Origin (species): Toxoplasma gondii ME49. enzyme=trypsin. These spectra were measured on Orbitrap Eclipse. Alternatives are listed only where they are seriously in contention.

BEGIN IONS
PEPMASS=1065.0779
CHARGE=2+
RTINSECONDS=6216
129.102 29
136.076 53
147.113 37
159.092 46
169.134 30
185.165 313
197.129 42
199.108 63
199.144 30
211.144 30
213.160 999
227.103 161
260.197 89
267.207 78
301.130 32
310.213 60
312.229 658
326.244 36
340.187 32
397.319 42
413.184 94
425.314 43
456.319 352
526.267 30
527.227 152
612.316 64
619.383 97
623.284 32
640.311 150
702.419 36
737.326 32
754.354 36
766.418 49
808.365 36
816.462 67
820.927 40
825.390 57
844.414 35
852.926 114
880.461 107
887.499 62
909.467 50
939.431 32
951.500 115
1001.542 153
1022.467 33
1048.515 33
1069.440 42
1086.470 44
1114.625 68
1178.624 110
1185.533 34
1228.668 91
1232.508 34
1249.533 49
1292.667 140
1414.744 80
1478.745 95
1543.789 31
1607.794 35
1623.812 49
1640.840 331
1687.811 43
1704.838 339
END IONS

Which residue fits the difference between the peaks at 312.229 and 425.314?
The gap comes to 113.085. The residue that fits is leucine or isoleucine (L/I), residue mass 113.084.

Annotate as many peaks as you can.
147.113 = y1, 260.197 = y2, 456.319 = y4, 619.383 = y5, 766.418 = y6, 880.461 = y7, 951.500 = y8, 1178.624 = y10, 1292.667 = y11, 1478.745 = y12, 1607.794 = y13, 1704.838 = y14, 852.926 = y14 2+, 909.467 = y15 2+, 213.160 = b2, 312.229 = b3, 425.314 = b4, 129.102 = y1-H2O, 702.419 = y6-CH4SO, 816.462 = y7-CH4SO, 887.499 = y8-CH4SO, 1001.542 = y9-CH4SO, 1048.515 = y9-NH3, 1114.625 = y10-CH4SO, 1228.668 = y11-CH4SO, 1414.744 = y12-CH4SO, 1543.789 = y13-CH4SO, 1640.840 = y14-CH4SO, 1687.811 = y14-NH3, 820.927 = y14-CH4SO 2+, 844.414 = y14-NH3 2+, 185.165 = a2, 397.319 = a4, 169.134 = internal-PV-CO, 197.129 = internal-PV, 199.108 = internal-PE-CO, 199.144 = internal-VV, 211.144 = internal-LP, 227.103 = internal-PE, 301.130 = internal-WN, 310.213 = internal-VLP, 340.187 = internal-LPE, 413.184 = internal-PEW, 526.267 = internal-LPEW, 527.227 = internal-PEWN, 640.311 = internal-PEWNI, 754.354 = internal-PEWNIN, 136.076 = immonium Y, 159.092 = immonium W

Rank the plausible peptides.
LVVLPEWNINANM[Oxidation]YPVLK
Est. probability: 0.99

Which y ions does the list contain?
y1, y2, y4, y5, y6, y7, y8, y10, y11, y12, y13, y14 and y15.

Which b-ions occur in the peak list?
b2, b3 and b4.